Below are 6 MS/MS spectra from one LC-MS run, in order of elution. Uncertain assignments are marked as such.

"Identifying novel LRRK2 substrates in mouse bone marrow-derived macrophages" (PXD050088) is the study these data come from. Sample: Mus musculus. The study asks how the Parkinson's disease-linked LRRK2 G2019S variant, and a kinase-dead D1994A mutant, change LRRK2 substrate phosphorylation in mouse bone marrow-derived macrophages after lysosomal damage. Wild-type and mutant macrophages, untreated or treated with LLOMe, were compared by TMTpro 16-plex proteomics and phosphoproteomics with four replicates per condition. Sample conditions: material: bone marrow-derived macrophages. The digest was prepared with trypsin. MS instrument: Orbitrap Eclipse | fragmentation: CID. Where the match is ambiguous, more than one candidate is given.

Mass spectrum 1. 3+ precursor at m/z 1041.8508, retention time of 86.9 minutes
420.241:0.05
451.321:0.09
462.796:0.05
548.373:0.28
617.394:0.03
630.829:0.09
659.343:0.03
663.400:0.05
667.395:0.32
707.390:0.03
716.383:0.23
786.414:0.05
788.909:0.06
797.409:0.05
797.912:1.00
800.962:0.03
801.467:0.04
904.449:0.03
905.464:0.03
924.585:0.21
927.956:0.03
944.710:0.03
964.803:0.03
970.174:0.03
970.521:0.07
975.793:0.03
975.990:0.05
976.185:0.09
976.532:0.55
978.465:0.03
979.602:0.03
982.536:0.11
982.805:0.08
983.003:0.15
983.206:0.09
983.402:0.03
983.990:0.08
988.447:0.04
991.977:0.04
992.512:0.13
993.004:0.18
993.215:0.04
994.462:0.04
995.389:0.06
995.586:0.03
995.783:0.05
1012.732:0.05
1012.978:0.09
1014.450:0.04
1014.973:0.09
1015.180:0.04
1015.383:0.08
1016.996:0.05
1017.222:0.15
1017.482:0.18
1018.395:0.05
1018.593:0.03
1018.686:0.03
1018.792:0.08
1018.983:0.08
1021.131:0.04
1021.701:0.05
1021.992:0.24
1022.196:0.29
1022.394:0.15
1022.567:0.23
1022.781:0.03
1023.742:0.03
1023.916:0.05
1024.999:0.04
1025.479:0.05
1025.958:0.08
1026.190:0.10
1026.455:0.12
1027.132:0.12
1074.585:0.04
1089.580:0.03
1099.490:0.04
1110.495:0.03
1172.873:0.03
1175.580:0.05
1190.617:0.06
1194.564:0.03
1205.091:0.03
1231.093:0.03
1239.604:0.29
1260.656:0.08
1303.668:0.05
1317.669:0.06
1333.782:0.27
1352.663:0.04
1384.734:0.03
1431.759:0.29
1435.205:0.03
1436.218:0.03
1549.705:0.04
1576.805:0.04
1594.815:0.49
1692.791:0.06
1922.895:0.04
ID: (tmtpro)-DSSLGPGRGEGPPT(ph)PPSQPPLS(ph)PK(tmtpro) [0.90]
Formula: C118[13C]14H215N31[15N]4O47P2; Precursor mass error: -1.0 ppm
Peaks accounted for: 420.241 [b1+] | 451.321 [y1+] | 462.796 [y6-H3PO4++] | 548.373 [y2+] | 617.394 [y3-H3PO4+] | 630.829 [b10++] | 659.343 [b11++] | 667.395 [y10-H3PO4++] | 707.390 [b4+] | 716.383 [y10++] | 797.912 [b14-H3PO4++] | 924.585 [y6-H3PO4+] | 978.465 [b17-H2O++] | 988.447 [y15-NH3++] | 1022.567 [y6+] | 1025.479 [y16++] | 1074.585 [b8+] | 1205.091 [b21++] | 1239.604 [b22-H3PO4++] | 1260.656 [b10+] | 1303.668 [y23-H3PO4++] | 1317.669 [b11+] | 1333.782 [y10-H3PO4+] | 1352.663 [y23++] | 1431.759 [y10+] | 1594.815 [b14-H3PO4+] | 1692.791 [b14+]

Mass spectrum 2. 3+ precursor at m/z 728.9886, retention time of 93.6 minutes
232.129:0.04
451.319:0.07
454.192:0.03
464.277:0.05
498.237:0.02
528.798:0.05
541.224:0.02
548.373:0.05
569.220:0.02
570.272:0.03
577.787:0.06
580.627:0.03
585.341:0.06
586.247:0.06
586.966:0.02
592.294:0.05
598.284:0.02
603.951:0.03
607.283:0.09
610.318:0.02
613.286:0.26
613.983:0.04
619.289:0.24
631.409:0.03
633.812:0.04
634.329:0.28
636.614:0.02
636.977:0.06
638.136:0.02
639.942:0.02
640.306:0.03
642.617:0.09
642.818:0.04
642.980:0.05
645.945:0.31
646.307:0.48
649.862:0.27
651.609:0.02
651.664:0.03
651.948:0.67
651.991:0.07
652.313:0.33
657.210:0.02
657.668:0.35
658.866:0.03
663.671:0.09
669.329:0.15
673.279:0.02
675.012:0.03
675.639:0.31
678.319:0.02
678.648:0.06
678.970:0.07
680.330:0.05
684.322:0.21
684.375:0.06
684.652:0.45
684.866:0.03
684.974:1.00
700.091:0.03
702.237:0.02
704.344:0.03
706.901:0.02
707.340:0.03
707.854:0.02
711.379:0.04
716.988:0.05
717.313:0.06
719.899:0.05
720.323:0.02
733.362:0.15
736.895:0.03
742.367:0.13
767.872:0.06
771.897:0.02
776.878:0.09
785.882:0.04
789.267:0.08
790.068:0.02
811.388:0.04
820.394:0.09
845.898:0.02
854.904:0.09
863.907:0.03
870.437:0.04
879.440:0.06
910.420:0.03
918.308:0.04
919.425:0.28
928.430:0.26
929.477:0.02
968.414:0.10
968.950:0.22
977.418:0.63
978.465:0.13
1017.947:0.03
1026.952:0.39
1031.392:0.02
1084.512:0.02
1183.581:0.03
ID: (tmtpro)-FRIS(ph)HELESSS(ph)SEVN [0.70] / (tmtpro)-FRIS(ph)HELESS(ph)SSEVN [0.15] / (tmtpro)-FRIS(ph)HELES(ph)SSSEVN [0.05] / (tmtpro)-FRIS(ph)HELESSSS(ph)EVN [0.05]
Peaks accounted for for the leading candidate: 232.129 [y2+] | 464.277 [b5-H3PO4++] | 528.798 [b6-H3PO4++] | 577.787 [b6++] | 585.341 [b7-H3PO4++] | 634.329 [b7++] | 649.862 [b8-H3PO4++] | 702.237 [y6+] | 733.362 [b9-H2O++] | 736.895 [b10-H3PO4++] | 742.367 [b9++] | 776.878 [b10-H2O++] | 785.882 [b10++] | 789.267 [y7+] | 820.394 [b11-H3PO4++] | 863.907 [b12-H3PO4++] | 918.308 [y8+] | 928.430 [b13-H3PO4++] | 968.414 [b13-H2O++] | 977.418 [b13++] | 1017.947 [b14-H2O++] | 1026.952 [b14++] | 1031.392 [y9+]

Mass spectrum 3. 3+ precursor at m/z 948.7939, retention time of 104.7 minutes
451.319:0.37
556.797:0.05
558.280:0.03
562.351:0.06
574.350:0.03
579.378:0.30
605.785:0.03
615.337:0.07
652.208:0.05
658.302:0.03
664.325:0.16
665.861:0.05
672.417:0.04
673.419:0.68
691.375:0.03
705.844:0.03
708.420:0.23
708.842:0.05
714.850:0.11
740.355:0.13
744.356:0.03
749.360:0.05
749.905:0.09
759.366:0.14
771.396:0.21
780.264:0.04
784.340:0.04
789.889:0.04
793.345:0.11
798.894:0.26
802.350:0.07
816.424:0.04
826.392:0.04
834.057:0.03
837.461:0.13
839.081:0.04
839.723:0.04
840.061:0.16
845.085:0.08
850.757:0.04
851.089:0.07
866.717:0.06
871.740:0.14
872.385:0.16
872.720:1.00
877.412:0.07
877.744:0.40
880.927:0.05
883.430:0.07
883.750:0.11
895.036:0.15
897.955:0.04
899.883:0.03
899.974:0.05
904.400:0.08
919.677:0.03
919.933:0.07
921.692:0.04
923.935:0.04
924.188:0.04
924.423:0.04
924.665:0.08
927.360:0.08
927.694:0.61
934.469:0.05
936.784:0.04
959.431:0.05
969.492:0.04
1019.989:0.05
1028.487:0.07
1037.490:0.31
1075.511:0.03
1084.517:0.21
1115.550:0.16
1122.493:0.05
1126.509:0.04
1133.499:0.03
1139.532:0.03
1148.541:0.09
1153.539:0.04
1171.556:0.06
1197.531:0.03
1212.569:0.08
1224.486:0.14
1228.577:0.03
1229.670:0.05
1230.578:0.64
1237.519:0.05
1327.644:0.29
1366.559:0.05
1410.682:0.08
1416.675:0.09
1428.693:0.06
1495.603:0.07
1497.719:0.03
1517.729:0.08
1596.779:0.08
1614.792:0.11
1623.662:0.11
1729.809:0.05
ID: (tmtpro)-SLS(ph)VPTDSGVTSVDYDEEQK(tmtpro) [0.70] / (tmtpro)-S(ph)LSVPTDSGVTSVDYDEEQK(tmtpro) [0.25]
Peaks accounted for for the leading candidate: 451.319 [y1+] | 558.280 [y6++] | 562.351 [y2-NH3+] | 574.350 [b3-H3PO4+] | 579.378 [y2+] | 673.419 [b4-H3PO4+] | 708.420 [y3+] | 708.842 [y9++] | 759.366 [y10++] | 771.396 [b4+] | 837.461 [y4+] | 880.927 [y13++] | 969.492 [b6+] | 1028.487 [y16-H2O++] | 1037.490 [y16++] | 1084.517 [b7+] | 1115.550 [y6+] | 1153.539 [b8-H2O+] | 1171.556 [b8+] | 1212.569 [y7-H2O+] | 1228.577 [b9+] | 1229.670 [b10-H3PO4+] | 1230.578 [y7+] | 1327.644 [b10+] | 1410.682 [b11-H2O+] | 1416.675 [y9+] | 1428.693 [b11+] | 1497.719 [b12-H2O+] | 1517.729 [y10+] | 1596.779 [b13-H2O+] | 1614.792 [b13+] | 1729.809 [b14+]

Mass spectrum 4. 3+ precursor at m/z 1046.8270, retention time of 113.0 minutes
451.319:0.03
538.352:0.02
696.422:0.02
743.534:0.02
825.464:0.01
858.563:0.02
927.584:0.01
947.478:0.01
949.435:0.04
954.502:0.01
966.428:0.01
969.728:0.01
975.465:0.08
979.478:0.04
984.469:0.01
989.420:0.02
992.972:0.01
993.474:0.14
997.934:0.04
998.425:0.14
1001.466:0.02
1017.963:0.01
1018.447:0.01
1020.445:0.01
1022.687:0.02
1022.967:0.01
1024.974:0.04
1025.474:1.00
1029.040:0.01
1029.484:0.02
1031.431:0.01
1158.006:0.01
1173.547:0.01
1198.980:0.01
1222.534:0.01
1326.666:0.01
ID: (tmtpro)-ILLVDS(ph)PGM(ox)GDGEDEQQEEGTSK(tmtpro) [0.90]
Formula: C115[13C]14H211N28[15N]4O53PS; Precursor mass error: -0.5 ppm
Peaks accounted for: 451.319 [y1+] | 538.352 [y2+] | 696.422 [y4+] | 743.534 [b4+] | 825.464 [y5+] | 858.563 [b5+] | 927.584 [b6-H3PO4+] | 954.502 [y6+] | 1326.666 [b9+]

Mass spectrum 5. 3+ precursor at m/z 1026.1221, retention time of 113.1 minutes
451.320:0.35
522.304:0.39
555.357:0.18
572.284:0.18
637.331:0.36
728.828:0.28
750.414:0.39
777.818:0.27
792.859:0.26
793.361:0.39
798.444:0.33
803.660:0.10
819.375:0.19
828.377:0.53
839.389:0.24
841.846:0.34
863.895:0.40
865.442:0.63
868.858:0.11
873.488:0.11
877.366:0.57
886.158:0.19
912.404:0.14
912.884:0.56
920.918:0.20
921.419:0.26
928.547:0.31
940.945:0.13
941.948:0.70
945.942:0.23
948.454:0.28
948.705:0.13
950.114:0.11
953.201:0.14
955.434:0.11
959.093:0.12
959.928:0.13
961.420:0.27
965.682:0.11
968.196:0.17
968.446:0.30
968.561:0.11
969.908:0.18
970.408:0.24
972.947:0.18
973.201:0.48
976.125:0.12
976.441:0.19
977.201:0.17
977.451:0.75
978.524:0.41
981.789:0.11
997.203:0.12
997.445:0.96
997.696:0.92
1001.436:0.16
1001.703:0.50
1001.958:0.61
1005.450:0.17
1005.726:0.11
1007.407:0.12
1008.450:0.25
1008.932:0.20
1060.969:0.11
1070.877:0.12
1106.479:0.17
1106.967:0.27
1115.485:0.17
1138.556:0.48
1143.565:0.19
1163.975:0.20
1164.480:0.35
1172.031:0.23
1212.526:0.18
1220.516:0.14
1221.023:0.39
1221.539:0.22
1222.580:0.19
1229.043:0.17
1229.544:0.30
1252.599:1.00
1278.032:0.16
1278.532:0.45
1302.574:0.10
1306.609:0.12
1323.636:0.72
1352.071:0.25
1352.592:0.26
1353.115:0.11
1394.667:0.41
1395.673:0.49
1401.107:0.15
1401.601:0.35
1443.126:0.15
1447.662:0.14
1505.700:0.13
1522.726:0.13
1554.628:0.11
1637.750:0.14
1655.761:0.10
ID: (tmtpro)-LHGADTEDS(ph)EDQAANC(cam)LDLDFVTR [0.98]
Formula: C118[13C]7H196N33[15N]2O51PS; Precursor mass error: -0.3 ppm
Peaks accounted for: 522.304 [y4+] | 555.357 [b2+] | 572.284 [b8++] | 637.331 [y5+] | 728.828 [b11-H3PO4++] | 750.414 [y6+] | 777.818 [b11++] | 792.859 [b12-H3PO4++] | 793.361 [b12-H3PO4++ M+1] | 798.444 [b5+] | 819.375 [y14++] | 828.377 [b13-H3PO4++] | 841.846 [b12++] | 863.895 [b14-H3PO4++] | 865.442 [y7+] | 868.858 [b13-NH3++] | 877.366 [b13++] | 912.884 [b14++] | 920.918 [b15-H3PO4++] | 921.419 [b15-H3PO4++ M+1] | 969.908 [b15++] | 970.408 [b15++ M+1] | 978.524 [y8+] | 1138.556 [y9+] | 1143.565 [b8+] | 1163.975 [b18++] | 1164.480 [b18++ M+1] | 1212.526 [y22-H3PO4++] | 1220.516 [b19++] | 1221.023 [b19++ M+1] | 1229.043 [b20-H3PO4++] | 1229.544 [b20-H3PO4++ M+1] | 1252.599 [y10+] | 1278.032 [b20++] | 1278.532 [b20++ M+1] | 1302.574 [b21-H3PO4++] | 1306.609 [y11-NH3+] | 1323.636 [y11+] | 1394.667 [y12+] | 1395.673 [y12+ M+1] | 1401.107 [b22++] | 1401.601 [b22++ M+1] | 1505.700 [y13-NH3+] | 1522.726 [y13+] | 1554.628 [b11+] | 1637.750 [y14+]

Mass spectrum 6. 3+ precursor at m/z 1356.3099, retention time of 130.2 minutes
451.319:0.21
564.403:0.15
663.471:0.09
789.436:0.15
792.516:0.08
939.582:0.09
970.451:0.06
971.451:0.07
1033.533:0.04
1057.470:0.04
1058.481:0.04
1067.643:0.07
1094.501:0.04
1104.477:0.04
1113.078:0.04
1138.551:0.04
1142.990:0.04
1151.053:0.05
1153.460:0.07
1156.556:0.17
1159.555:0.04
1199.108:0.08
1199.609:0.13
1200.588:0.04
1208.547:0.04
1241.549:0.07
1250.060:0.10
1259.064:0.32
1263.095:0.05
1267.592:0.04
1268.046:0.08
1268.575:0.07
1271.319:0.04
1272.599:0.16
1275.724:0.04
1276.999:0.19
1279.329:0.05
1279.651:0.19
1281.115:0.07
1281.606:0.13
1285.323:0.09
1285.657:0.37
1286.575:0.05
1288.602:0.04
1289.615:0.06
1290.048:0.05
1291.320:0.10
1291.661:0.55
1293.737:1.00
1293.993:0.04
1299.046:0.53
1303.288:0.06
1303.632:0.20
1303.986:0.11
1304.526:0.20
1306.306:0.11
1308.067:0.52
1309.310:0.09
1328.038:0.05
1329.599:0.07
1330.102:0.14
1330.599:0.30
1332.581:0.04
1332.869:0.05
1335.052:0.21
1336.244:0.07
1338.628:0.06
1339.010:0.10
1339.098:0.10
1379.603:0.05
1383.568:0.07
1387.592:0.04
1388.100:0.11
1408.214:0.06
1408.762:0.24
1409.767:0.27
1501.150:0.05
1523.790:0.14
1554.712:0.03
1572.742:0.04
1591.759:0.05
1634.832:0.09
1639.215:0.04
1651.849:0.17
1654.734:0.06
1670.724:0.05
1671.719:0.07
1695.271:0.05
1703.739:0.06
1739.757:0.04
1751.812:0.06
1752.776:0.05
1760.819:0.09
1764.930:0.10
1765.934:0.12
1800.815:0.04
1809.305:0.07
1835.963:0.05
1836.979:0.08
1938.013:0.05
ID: (tmtpro)-RC(cam)S(ph)VTS(ph)VESTVSSGTQTAIQDDPEQFEVIK(tmtpro) [0.40] / (tmtpro)-RC(cam)S(ph)VT(ph)SVESTVSSGTQTAIQDDPEQFEVIK(tmtpro) [0.20] / (tmtpro)-RC(cam)S(ph)VTSVES(ph)TVSSGTQTAIQDDPEQFEVIK(tmtpro) [0.15] / something unlisted [0.25]
Peaks accounted for for the leading candidate: 451.319 [y1+] | 564.403 [y2+] | 663.471 [y3+] | 789.436 [b4-H3PO4+] | 792.516 [y4+] | 939.582 [y5+] | 970.451 [b5-H2O+] | 971.451 [b5-H2O+ M+1] | 1067.643 [y6+] | 1142.990 [b18-H2O++] | 1156.556 [b7-H3PO4+] | 1159.555 [b19-H3PO4++] | 1199.108 [y19++] | 1199.609 [y19++ M+1] | 1208.547 [b19++] | 1275.724 [y8-H2O+] | 1293.737 [y8+] | 1383.568 [b8+] | 1387.592 [b22++] | 1388.100 [b22++ M+1] | 1408.762 [y9+] | 1409.767 [y9+ M+1] | 1523.790 [y10+] | 1572.742 [b11-H3PO4+] | 1634.832 [y11-NH3+] | 1651.849 [y11+] | 1670.724 [b11+] | 1671.719 [b11+ M+1] | 1764.930 [y12+] | 1765.934 [y12+ M+1] | 1835.963 [y13+] | 1836.979 [y13+ M+1]